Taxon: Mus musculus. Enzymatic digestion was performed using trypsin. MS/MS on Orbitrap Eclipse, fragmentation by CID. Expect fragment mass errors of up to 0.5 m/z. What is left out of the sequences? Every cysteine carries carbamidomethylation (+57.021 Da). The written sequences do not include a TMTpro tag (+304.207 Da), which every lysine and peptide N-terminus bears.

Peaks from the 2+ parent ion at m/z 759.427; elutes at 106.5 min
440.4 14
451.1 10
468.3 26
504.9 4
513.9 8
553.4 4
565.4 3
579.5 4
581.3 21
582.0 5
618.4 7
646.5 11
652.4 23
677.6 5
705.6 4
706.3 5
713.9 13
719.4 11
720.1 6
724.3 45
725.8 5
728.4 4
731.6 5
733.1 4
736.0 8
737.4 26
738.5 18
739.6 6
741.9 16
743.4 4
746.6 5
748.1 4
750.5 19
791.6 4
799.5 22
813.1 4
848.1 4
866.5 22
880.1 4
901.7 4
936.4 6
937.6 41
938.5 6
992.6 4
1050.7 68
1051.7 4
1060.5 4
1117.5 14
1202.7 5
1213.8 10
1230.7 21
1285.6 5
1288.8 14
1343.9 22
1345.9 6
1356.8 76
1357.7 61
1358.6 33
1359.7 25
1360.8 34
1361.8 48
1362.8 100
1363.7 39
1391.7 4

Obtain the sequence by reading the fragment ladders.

Precursor m/z = 759.427, charge = 2+, neutral mass = 1516.839 Da.

y series, C-terminal residue first, counted from water plus a proton (19.018):
y 618.4: +599.4 = an unassigned stretch
y 719.4: +101.0 = T
y 866.5: +147.1 = F
y 937.6: +71.1 = A
y 1050.7: +113.1 = L/I
From the final y ion to the full peptide (MH+): 467.1 = Y with the terminal +304.21

b ions: N-terminus first, starting mass one proton (1.007):
b1 468.3: +467.3 = Y with the terminal +304.21
b2 581.3: +113.0 = L/I
b3 652.4: +71.1 = A
b4 799.5: +147.1 = F
b6 1060.5: +261.0 = a gap, perhaps C(+57.02) + T, or F + N, or M(+15.99) + N
b7 1117.5: +57.0 = G
b8 1230.7: +113.2 = L/I
b9 1343.9: +113.2 = L/I
What remains between the final b ion and the whole peptide (MH+, less water)? 155.9 = R

From b 1060.5, y 618.4 and the neutral mass: 160.0 = C(+57.02)

Spectrum assigned to YLAFTCGLIR (calc. 1516.840 Da). The masses do not tell L from I, so that choice is not read from the ladders.

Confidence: confident
Peak identities:
440.4 a1 or y4-H2O
468.3 b1
553.4 a2
581.3 b2
618.4 y5
652.4 b3
719.4 y6
750.5 parent-H2O++
799.5 b4
866.5 y7
937.6 y8
938.5 y8 isotope
1050.7 y9
1051.7 y9 isotope
1060.5 b6
1117.5 b7
1202.7 a8
1230.7 b8
1343.9 b9